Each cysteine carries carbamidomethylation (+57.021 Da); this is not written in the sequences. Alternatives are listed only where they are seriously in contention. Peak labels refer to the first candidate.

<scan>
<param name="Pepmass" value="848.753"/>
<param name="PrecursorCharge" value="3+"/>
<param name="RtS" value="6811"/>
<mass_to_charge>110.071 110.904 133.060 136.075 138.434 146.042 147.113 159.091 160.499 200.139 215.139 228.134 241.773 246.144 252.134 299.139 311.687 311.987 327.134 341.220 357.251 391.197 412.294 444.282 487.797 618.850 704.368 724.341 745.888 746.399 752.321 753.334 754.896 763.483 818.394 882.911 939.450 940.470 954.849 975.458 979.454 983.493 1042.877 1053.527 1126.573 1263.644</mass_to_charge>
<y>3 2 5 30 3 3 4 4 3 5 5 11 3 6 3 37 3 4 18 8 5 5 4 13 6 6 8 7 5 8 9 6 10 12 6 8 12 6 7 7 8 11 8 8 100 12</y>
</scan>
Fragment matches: 147.113 y1 +K, 357.251 y3 +PL, 444.282 y4 +S, 1126.573 y10, 1263.644 y11 +H, 818.394 y14^2 +GEW, 882.911 y15^2 +E, 939.450 y16^2 +I, 327.134 b2 +YY, 299.139 a2, 200.139 int LN-CO, 228.134 int LN, 341.220 int LNI, 391.197 int YLN, 110.071 H immonium, 136.075 Y immonium, 159.091 W immonium
ID: YYLNIIEGEWHPQDLNDSPLK - probable, 90%
Modified residues: none; Intensity explained: 61%; Bonds covered: 9 of 20; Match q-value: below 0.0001; Neutral mass: 2543.237 Da; Residues the ladder does not order: L3-I5, G8-W10, P12-D17, P19-L20

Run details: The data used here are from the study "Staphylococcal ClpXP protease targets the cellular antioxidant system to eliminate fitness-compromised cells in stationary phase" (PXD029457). This sample is of Staphylococcus aureus origin. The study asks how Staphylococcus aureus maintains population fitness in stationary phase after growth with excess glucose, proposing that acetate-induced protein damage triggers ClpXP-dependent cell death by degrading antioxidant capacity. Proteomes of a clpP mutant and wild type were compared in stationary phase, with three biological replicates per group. The peptides come from proteins digested with trypsin. Which instrument? Orbitrap Fusion Lumos.